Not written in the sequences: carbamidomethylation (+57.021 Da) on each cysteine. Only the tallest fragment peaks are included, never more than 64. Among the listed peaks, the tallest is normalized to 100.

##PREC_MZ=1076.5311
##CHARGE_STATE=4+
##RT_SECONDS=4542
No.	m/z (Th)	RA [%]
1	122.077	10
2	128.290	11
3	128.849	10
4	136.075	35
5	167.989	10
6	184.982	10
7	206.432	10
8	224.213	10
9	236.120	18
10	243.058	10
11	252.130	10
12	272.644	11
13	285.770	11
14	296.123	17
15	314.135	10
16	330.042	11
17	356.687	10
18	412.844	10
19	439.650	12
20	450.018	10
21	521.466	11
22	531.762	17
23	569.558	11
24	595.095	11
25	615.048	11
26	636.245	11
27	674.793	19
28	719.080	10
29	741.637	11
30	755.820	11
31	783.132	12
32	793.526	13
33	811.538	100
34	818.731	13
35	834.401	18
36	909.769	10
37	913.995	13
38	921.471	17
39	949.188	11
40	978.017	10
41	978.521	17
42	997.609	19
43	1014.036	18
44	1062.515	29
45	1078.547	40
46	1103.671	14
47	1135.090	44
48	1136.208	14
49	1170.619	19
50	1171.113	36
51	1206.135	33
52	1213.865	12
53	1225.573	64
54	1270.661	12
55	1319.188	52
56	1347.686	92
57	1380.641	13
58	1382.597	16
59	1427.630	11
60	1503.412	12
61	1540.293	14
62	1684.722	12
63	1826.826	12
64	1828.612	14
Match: KSDLFQDDLYPDTAGPEAALEAEEWVSGRDADPILISLR, 0.90
PTMs: none
Precursor error: -0.4 ppm
Share of listed intensity explained: 56%
Backbone bonds with an ion: 15 of 38
Protein's organism: Homo sapiens
Precursor neutral mass: 4302.095 Da
Annotation: y7 at 811.54, y25 2+ at 1347.69, b10 at 1225.57, y24 2+ at 1319.19, y20 2+ at 1135.09, y19 2+ at 1078.55, y21 2+ isotope at 1171.11, Imm-Y at 136.08, y22 2+ at 1206.14, b9 at 1062.52, y21 2+ at 1170.62, y9 at 997.61, b7 at 834.40, y18 2+ at 1014.04, y17 2+ at 978.52, b9 2+ at 531.76, y7-H2O at 793.53, y16 2+ at 914.00, y23 2+ at 1270.66, b3-NH3 at 314.14

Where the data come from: Derived from Homo sapiens. Experimental condition: clinical group: histologically normal; time: fetal; material: ovary; extract: basic reversed-phase peptide fractionation; method: basic reversed-phase fractionation, LTQ Orbitrap Elite; fraction: 12. The protein sample was treated with trypsin for digestion. Precursors were fragmented using HCD.